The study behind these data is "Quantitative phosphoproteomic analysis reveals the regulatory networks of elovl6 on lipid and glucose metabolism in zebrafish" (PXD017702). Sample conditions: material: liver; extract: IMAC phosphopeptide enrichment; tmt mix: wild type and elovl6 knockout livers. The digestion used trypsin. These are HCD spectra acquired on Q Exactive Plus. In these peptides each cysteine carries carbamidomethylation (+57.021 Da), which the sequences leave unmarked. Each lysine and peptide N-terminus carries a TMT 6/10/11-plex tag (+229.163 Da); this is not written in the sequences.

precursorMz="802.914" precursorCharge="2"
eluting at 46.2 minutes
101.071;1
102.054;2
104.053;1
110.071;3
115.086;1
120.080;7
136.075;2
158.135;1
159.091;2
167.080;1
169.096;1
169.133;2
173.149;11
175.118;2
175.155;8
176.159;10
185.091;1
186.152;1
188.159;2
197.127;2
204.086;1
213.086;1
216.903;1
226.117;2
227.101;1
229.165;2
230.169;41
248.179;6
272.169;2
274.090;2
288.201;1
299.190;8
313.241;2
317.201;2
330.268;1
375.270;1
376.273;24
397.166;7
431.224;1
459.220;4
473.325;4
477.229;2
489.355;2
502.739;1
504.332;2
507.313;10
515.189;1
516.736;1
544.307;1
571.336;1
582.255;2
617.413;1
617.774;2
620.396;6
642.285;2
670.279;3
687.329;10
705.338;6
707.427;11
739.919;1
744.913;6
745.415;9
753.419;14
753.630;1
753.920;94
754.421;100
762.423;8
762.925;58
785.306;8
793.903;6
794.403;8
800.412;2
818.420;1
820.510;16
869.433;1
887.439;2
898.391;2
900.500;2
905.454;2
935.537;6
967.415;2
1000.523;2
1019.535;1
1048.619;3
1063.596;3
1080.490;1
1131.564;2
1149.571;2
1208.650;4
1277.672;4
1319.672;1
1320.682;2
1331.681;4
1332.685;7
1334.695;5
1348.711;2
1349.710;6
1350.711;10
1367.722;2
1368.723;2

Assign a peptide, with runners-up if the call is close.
{"S[Phospho]CLDLSLMK": 0.99}

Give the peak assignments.
104.053 (imm M), 230.169 (intact tag), 376.273 (y1), 397.166 (b1), 459.220 (b2-H3PO4), 507.313 (y2), 620.396 (y3), 642.285 (a3), 670.279 (b3), 687.329 (b4-H3PO4), 707.427 (y4), 753.920 (parent-H3PO4 2+), 754.421 (parent-H3PO4 2+ isotope), 785.306 (b4), 793.903 (parent-H2O 2+), 794.403 (parent-H2O 2+ isotope), 800.412 (b5-H3PO4), 820.510 (y5), 887.439 (b6-H3PO4), 898.391 (b5), 935.537 (y6), 967.415 (b6-H2O), 1000.523 (b7-H3PO4), 1048.619 (y7), 1080.490 (b7-H2O), 1131.564 (b8-H3PO4), 1208.650 (y8)

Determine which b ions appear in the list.
b1, b3, b4 and b5.